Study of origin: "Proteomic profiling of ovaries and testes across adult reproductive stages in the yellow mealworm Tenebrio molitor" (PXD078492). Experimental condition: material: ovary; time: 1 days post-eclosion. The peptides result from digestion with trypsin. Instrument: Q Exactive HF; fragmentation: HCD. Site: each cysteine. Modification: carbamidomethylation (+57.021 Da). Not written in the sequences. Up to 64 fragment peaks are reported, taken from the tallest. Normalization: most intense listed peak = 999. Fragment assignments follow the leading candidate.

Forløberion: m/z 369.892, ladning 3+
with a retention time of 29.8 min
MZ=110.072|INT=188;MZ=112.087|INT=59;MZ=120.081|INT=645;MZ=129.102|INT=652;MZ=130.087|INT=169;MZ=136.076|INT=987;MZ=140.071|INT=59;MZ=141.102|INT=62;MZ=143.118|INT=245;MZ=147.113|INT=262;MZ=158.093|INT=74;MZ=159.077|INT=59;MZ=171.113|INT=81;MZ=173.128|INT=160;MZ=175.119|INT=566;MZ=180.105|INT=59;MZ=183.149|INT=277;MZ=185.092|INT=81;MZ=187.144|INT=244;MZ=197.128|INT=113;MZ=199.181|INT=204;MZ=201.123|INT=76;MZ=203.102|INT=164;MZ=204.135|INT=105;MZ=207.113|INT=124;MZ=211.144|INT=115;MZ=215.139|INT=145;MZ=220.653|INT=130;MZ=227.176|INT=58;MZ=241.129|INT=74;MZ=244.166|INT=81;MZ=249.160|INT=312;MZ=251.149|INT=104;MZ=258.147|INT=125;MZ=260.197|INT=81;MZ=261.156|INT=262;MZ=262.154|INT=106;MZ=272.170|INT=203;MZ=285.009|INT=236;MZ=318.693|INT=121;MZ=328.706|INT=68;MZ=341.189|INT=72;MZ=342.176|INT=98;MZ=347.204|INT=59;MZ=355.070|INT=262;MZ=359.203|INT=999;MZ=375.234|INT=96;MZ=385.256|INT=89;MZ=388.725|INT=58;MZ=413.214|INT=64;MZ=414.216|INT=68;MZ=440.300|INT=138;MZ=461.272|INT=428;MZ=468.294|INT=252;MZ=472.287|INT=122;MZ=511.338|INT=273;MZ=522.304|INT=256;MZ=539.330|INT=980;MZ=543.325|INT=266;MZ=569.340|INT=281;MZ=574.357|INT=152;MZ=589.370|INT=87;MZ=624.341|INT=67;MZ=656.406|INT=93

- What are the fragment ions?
  y1 = 175.119, y2 = 262.154, y3 = 359.203, y3++ = 180.105, y4 = 472.287, y5 = 569.340, b4 = 468.294, b5 = 539.330, b6++ = 318.693, b7++ = 375.234, y1-NH3 = 158.093, y3-H2O = 341.189, y3-NH3 = 342.176, b2-NH3 = 241.129, b5-NH3 = 522.304, a4 = 440.300, a5 = 511.338, int. PIAPLP = 589.370, immonium R-NH3 = 112.087

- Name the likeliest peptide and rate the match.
  TRPIAPLPSR 0.99

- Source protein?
  Nucleoprotein TPR (GEV33_006756, A0A8J6LCZ2), residues 1736 to 1745.